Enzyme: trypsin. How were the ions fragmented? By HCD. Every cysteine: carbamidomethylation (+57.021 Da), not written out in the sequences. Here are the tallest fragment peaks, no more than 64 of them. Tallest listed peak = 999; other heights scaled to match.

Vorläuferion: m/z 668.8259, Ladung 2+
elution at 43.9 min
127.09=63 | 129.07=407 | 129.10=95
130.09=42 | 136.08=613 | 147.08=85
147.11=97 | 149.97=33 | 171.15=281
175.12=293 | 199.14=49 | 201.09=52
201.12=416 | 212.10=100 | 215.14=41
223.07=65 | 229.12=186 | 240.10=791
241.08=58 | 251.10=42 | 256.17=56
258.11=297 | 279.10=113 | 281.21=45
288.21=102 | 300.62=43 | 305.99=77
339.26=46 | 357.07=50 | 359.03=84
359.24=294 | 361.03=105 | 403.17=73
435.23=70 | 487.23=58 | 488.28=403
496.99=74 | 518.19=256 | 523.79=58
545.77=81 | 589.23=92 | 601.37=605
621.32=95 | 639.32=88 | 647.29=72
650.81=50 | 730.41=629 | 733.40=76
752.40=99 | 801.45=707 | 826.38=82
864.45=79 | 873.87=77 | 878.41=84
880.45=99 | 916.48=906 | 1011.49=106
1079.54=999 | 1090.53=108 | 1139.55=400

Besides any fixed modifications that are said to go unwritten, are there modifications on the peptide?
The answer is yes: deamidation on Q8.

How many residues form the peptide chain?
It contains 11 residues.

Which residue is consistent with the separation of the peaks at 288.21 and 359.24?
Here the gap is 71.03, a match for alanine (A) with its residue mass of 71.04.

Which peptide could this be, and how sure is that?
  EQYDAELQ[Deamidated]ALR [0.99]

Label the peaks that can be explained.
m/z 1079.54: y9
m/z 916.48: y8
m/z 240.10: b2-H2O
m/z 801.45: y7
m/z 730.41: y6
m/z 136.08: imm. Y
m/z 601.37: y5
m/z 488.28: y4
m/z 258.11: b2
m/z 359.24: y3
m/z 175.12: y1
m/z 518.19: b4-H2O
m/z 279.10: int YD
m/z 288.21: y2
m/z 589.23: b5-H2O
m/z 403.17: b3-H2O
m/z 241.08: b2-NH3
m/z 201.09: int AE
m/z 251.10: int YD-CO

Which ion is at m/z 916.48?
mz=916.48; ion=y8; description=the last 8 residues (DAELQALR), charge 1+

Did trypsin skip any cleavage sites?
No missed sites.

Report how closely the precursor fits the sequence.
Calculation gives m/z 668.8226, hence an error of +4.9 ppm.